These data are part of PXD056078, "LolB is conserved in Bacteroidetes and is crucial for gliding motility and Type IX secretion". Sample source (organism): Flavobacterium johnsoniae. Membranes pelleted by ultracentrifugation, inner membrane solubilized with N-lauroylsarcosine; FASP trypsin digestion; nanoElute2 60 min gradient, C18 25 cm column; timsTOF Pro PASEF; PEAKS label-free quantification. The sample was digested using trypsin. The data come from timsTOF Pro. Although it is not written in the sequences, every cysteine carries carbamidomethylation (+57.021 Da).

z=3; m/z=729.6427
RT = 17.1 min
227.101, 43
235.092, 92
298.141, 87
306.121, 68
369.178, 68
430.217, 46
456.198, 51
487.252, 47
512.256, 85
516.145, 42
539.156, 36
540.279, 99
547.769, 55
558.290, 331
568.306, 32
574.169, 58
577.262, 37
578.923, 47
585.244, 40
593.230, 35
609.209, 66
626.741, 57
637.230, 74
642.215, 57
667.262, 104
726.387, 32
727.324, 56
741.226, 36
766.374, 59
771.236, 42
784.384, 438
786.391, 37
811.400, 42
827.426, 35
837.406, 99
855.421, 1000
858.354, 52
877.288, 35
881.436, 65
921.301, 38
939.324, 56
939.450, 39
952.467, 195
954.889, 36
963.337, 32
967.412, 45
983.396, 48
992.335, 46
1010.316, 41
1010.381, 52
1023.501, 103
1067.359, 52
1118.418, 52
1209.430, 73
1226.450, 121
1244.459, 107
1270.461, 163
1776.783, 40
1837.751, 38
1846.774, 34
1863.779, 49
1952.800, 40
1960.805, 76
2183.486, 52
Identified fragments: 235.092: y2 +SE | 877.288: y8 | 487.252: b5 | 558.290: b6 +A | 784.384: b8 +PE | 855.421: b9 +A | 952.467: b10 +P | 1023.501: b11 +A | 512.256: b11++ | 547.769: b12++ +A | 1952.800: b20 | 369.178: b4-NH3 | 540.279: b6-H2O | 766.374: b8-H2O | 837.406: b9-H2O | 1863.779: b19-H2O | 827.426: a9 | 227.101: int(PE) | 609.209: int(PAAESE(+23.96))
Call: KAEGTAPEAPAAESESTTEASE, carrying an aluminium ion in place of three protons (+23.958 Da) at an undetermined site (prob. 40%)